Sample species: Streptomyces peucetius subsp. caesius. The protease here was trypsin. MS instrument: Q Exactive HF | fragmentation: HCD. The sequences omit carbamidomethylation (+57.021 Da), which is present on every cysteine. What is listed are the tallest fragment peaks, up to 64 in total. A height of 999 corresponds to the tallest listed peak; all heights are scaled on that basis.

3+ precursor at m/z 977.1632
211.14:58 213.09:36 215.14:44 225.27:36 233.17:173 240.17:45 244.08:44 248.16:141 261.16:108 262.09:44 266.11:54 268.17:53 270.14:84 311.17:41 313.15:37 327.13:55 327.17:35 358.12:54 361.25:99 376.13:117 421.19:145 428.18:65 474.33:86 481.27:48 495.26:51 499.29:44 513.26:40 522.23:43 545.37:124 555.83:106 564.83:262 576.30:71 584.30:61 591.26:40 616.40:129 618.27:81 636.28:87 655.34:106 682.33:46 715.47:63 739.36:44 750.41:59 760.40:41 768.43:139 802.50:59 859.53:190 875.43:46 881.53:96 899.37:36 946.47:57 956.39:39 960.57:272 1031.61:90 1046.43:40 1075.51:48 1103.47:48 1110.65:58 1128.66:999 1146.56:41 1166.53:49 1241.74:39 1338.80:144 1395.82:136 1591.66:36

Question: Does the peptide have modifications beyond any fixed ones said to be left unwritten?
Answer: No, there is none to report.

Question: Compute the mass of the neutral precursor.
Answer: Result 2928.468 Da; calc: (m/z − 1.00728) × 3.

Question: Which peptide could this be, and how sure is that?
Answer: FICTNPDNTGPSTEGPLPATGSVAALITK (confident, 99%)

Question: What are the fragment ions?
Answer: {"internal PL": 211.14, "internal PD": 213.09, "internal IT": 215.14, "a2": 233.17, "internal CT-H2O": 244.08, "y2": 248.16, "b2": 261.16, "internal CT": 262.09, "internal GPL": 268.17, "internal PAT": 270.14, "internal TNP": 313.15, "internal NPD": 327.13, "internal PATG": 327.17, "internal CTN-H2O": 358.12, "y3": 361.25, "internal CTN": 376.13, "b3": 421.19, "internal TNPD": 428.18, "y4": 474.33, "b4": 522.23, "y5": 545.37, "y12-H2O++": 555.83, "y12++": 564.83, "y6": 616.40, "b5-H2O": 618.27, "b5": 636.28, "y7": 715.47, "y8": 802.50, "y9": 859.53, "y10": 960.57, "y11": 1031.61, "b9-NH3": 1046.43, "y12-H2O": 1110.65, "y12": 1128.66, "y13": 1241.74, "y14": 1338.80, "y15": 1395.82, "b15": 1591.66}

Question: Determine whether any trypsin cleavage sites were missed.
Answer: None.

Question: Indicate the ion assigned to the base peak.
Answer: The peak at m/z 1128.66 is the ion y12, which here means the last 12 residues (PATGSVAALITK), charge 1+.

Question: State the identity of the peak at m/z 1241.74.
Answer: m/z 1241.74 = y13; the last 13 residues (LPATGSVAALITK), charge 1+.